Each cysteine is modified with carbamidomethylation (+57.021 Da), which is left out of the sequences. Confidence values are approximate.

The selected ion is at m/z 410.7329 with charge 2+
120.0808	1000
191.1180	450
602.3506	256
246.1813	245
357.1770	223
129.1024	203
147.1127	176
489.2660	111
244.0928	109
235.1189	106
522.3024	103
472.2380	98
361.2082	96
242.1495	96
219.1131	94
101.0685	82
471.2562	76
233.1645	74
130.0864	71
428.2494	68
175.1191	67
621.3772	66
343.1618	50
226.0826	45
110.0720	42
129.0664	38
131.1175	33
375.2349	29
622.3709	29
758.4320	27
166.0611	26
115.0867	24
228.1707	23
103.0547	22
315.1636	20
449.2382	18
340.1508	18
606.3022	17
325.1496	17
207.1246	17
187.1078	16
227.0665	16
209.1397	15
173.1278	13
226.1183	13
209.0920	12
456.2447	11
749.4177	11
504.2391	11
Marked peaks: F immonium (120.0808); y(1)-H2O (129.1024); y(1)-NH3 (130.0864); y(1) (147.1127); a(2) (191.1180); b(2) (219.1131); y(2)-H2O (228.1707); internal-IQ (242.1495); y(2) (246.1813); internal-QDV (343.1618); internal-IQD (357.1770); y(3) (361.2082); internal-IQDV (456.2447); y(4)-H2O (471.2562); y(4)-NH3 (472.2380); y(4) (489.2660); y(5) (602.3506); y(6) (749.4177)
Sequence: AFIQDVK
How sure: firm, 99%
Mods: none | Formula: C38H61N9O11 | Precursor mass error: +2.7 ppm | Matched intensity: 73% | Cleavages seen: 6 of 6 | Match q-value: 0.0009 | Measured neutral mass: 819.451 Da | Residues whose order the peaks leave open: none
Probable co-eluting peptide: GADKPHVFTVR [z=3] - b(2) (129.0664); y(1) (175.1191); b(3) (244.0928); y(3) (375.2349); y(4) (522.3024); b(6) (606.3022); y(6) (758.4320)

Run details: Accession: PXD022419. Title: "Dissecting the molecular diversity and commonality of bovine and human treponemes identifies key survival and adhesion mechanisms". Conditions of this sample: organism: Treponema pedis; material: cell pellet. Proteins were digested with trypsin. Instrument: Q Exactive.